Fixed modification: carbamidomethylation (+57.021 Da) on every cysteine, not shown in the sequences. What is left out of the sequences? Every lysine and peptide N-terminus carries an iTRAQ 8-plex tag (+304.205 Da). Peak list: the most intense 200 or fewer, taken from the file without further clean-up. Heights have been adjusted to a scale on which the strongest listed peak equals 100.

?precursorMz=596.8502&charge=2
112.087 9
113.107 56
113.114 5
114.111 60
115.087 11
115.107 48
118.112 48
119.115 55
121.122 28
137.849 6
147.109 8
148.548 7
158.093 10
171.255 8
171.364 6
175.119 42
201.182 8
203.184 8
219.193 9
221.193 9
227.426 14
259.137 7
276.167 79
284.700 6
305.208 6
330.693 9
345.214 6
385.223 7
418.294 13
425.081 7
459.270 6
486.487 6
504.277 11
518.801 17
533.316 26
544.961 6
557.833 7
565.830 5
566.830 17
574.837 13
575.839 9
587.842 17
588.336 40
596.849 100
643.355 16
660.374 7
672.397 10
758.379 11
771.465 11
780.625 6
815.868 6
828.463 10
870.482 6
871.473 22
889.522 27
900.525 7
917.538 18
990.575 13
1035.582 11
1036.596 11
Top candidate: IDRVETR, fairly confident
Modified residues: only the fixed ones | Chemical formula: C43[13C]7H89N16[15N]O16 | Calculated mass: 1191.6878 Da | Precursor mass error: -1.7 ppm | Matched intensity: 70% | Cleavages seen: 5 of 6 | Observed mass: 1191.686 Da | Order taken from the database: V4-E5
Labelled peaks: 112.087: imm R-NH3, 113.107: reporter, 113.114: reporter, 114.111: reporter, 115.107: reporter, 118.112: reporter, 119.115: reporter, 121.122: reporter, 158.093: y1-NH3, 175.119: y1, 259.137: y2-NH3, 276.167: y2, 330.693: y5++, 418.294: b1, 459.270: b5++, 504.277: y4, 533.316: b2, 587.842: precursor-H2O++, 588.336: precursor-NH3++, 596.849: precursor++, 643.355: y5-NH3, 660.374: y5, 672.397: b3-NH3, 758.379: y6-NH3, 771.465: b4-NH3, 900.525: b5-NH3, 917.538: b5

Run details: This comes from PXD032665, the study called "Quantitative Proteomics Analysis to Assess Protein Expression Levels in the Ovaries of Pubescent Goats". Sample: Capra hircus. Conditions of this sample: strain: Anhui white goat; material: ovary; itraq mix: prepubertal and pubertal ovaries. Enzyme: trypsin. Instrument for these spectra: Q Exactive HF.